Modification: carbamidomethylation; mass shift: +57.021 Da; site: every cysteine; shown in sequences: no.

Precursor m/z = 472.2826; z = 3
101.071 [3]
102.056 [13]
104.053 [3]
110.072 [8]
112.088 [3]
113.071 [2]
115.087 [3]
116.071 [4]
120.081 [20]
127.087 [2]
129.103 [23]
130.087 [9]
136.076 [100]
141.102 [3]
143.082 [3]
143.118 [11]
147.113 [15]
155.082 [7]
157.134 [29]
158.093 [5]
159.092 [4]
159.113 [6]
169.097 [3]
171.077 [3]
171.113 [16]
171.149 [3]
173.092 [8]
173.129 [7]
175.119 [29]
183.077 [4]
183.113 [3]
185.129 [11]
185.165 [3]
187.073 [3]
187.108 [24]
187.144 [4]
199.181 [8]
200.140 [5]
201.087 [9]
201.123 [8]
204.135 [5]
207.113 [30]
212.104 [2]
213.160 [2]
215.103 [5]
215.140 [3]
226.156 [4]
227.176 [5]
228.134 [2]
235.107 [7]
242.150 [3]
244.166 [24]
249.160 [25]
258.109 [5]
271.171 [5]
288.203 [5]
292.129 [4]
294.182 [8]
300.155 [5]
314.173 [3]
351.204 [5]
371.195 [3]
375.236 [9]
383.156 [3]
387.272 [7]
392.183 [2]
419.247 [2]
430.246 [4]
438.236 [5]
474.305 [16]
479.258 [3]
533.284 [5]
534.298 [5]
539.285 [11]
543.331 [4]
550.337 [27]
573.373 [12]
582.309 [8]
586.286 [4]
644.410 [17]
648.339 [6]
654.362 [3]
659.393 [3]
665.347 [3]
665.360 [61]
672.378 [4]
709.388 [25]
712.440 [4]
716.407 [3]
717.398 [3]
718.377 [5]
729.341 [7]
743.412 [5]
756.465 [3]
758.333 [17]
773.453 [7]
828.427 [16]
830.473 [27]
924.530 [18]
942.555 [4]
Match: KGSASKSASLLPIR
Match confidence: 50%
Not ruled out: something else 50%
Fragment matches:
ion	m/z
y(1)	175.119
y(2)	288.203
b(8)	717.398
y(1)-NH3	158.093
y(2)-NH3	271.171
b(2)-NH3	169.097
b(5)-H2O(2+)	207.113
imm R-NH3	112.088

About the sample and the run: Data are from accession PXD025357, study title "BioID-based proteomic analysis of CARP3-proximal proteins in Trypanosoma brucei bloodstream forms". The sample is from Trypanosoma brucei. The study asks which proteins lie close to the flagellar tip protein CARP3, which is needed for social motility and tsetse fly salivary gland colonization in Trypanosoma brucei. Conditions of this sample: material: cells; time: bloodstream form. Proteins were cut into peptides with trypsin. The peptides were measured on Q Exactive. Where isotope peaks gave a fragment's charge, it was converted to its singly charged m/z.